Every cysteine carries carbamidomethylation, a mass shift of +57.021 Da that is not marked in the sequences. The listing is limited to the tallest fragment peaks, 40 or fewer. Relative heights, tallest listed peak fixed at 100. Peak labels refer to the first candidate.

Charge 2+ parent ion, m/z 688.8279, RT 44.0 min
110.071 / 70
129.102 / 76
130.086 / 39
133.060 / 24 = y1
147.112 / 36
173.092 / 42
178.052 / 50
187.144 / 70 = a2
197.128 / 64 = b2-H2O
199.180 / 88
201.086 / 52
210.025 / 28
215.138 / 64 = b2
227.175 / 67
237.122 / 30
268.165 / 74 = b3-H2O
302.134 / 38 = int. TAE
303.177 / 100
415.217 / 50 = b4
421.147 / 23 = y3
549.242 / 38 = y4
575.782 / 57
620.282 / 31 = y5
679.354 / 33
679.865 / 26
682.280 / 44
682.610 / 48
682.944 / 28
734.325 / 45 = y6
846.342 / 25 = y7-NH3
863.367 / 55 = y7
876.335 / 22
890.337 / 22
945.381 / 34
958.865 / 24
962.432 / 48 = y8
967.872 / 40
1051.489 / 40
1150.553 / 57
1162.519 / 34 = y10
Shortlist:
1. LTAEVENAKCQN, high
Mods: only the fixed ones | Chemical formula: C55H93N17O22S | Precursor mass error: +0.8 ppm | Share of listed intensity explained: 37% | Cleavages seen: 8 of 11 | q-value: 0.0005 | Cleavage: one end was not made by the enzyme | Order not shown by the fragments: L1-T2, A3-E4, C10-Q11

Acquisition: Species in the dataset: Homo sapiens and Mus musculus. Protein digestion was performed with trypsin. The experiment used Q Exactive as its mass spectrometer.